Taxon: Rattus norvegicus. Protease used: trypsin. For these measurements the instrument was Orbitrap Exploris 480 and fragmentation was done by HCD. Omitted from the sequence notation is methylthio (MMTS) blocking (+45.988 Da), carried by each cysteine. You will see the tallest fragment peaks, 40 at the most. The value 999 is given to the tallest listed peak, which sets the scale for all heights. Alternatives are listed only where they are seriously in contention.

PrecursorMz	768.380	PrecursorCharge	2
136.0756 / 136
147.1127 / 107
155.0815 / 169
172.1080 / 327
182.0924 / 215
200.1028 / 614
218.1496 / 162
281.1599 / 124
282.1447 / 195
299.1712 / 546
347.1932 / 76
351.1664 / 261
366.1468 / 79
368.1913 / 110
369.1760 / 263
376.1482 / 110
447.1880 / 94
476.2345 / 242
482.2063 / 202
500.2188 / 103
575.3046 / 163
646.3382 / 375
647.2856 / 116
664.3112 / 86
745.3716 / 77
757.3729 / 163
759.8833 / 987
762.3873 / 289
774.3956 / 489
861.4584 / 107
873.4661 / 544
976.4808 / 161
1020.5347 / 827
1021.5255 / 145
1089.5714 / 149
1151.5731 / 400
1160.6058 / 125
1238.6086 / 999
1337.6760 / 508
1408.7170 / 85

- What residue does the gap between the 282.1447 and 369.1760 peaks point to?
  The residue matching the gap of 87.0313 is serine (S), residue mass 87.0320.

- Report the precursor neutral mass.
  Subtract 1.00728 from the m/z and multiply the result by 2: 1534.745 Da.

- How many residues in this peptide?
  The peptide is 14 residues long.

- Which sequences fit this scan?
  (pyro)-QAVSM(ox)FVQAVEEAK, 99%

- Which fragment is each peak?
  147.1127 is y1; 155.0815 is a2; 218.1496 is y2; 282.1447 is b3; 299.1712 is int VQA; 347.1932 is y3; 351.1664 is b4-18; 369.1760 is b4; 476.2345 is y4; 575.3046 is y5; 646.3382 is y6; 757.3729 is y7-17; 774.3956 is y7; 873.4661 is y8; 1020.5347 is y9

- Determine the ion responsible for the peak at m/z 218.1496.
  Assignment for m/z 218.1496: y2, i.e. the last 2 residues (AK), charge 1+.